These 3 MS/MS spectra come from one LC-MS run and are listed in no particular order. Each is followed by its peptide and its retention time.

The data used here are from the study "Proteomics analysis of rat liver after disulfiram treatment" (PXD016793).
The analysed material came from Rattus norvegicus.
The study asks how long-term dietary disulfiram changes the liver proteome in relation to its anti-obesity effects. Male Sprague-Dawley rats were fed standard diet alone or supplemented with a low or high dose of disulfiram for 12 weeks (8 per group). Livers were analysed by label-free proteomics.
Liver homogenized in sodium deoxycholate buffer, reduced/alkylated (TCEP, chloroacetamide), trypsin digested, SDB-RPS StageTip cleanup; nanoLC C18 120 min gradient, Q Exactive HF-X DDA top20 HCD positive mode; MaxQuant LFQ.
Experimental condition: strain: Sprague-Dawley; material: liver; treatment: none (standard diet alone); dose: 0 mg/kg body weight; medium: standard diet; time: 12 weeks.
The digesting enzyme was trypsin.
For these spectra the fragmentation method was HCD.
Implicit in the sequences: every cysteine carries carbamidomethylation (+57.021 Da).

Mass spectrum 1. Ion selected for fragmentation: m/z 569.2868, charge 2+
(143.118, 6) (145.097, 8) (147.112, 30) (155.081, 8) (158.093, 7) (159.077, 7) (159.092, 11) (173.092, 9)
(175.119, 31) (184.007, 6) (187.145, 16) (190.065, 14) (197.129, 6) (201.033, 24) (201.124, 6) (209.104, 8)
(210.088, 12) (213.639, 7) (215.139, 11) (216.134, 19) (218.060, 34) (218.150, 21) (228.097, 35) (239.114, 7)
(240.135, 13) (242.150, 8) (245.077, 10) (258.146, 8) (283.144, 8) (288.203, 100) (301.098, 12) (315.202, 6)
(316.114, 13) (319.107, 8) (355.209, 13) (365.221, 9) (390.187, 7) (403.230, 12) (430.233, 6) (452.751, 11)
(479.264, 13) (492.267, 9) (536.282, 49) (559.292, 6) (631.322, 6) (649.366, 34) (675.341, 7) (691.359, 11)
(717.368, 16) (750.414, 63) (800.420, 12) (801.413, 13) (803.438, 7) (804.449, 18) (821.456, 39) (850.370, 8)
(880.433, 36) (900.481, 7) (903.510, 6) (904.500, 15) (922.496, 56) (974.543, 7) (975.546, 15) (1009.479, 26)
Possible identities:
1) KEYWQN[Deamidated]LR [99%]
Peak assignments: 175.119: y1 | 288.203: y2 | 403.230: y3 | 717.368: y5 | 880.433: y6 | 1009.479: y7 | 258.146: b2 | 850.370: b6 | 158.093: y1-17 | 240.135: b2-18 | 159.092: imm W
RT (min): 64.9

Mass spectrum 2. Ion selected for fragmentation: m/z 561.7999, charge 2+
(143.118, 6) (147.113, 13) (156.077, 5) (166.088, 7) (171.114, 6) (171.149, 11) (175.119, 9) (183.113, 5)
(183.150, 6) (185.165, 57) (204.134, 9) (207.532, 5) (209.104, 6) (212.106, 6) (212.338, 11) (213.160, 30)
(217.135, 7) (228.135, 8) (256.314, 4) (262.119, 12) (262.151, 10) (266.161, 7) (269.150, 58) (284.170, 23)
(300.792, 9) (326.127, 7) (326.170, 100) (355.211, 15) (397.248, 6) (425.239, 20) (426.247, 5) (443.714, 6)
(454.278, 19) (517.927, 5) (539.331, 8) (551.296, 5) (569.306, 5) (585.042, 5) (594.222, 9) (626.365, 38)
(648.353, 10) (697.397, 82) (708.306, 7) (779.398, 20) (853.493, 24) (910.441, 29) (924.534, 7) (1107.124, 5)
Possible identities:
1) VIMMGHHLGK [99%]
Peak assignments: 147.113: y1 | 204.134: y2 | 454.278: y4 | 648.353: y6 | 779.398: y7 | 910.441: y8 | 213.160: b2 | 185.165: a2 | 326.127: internal MGH
RT (min): 129.3

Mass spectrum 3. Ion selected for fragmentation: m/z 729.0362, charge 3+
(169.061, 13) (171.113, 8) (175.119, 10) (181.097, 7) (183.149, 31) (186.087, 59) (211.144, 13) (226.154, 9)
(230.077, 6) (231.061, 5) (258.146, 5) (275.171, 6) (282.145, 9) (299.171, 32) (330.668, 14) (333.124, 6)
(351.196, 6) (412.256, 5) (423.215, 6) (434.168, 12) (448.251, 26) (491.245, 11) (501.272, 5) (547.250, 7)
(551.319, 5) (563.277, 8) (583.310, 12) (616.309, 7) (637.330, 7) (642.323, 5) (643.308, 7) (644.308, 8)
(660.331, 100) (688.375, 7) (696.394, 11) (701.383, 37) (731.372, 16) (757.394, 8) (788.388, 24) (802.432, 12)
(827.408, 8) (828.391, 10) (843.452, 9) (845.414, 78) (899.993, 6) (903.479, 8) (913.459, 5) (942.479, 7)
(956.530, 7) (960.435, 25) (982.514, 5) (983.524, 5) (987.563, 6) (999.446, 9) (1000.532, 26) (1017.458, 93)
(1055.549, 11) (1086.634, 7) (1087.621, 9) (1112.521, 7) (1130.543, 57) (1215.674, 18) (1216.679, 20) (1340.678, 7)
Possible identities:
1) GQILTM[Oxidation]ANPIIGN[Deamidated]GGAPDTTAR [98%]
Peak assignments: 175.119: y1 | 448.251: y4 | 563.277: y5 | 282.145: y5^2 | 330.668: y6^2 | 788.388: y8 | 423.215: y9^2 | 960.435: y10 | 1017.458: y11 | 1130.543: y12 | 186.087: b2 | 299.171: b3 | 412.256: b4 | 660.331: b6 | 731.372: b7 | 845.414: b8 | 942.479: b9 | 1055.549: b10 | 1340.678: b13 | 999.446: y11-18 | 1112.521: y12-18 | 169.061: b2-17 | 642.323: b6-18 | 643.308: b6-17 | 827.408: b8-18 | 828.391: b8-17 | 171.113: internal IG | 183.149: internal PI-28 | 211.144: internal PI | 230.077: internal GN[Deamidated]G | 333.124: internal M[Oxidation]AN | 434.168: internal TM[Oxidation]AN
RT (min): 100.9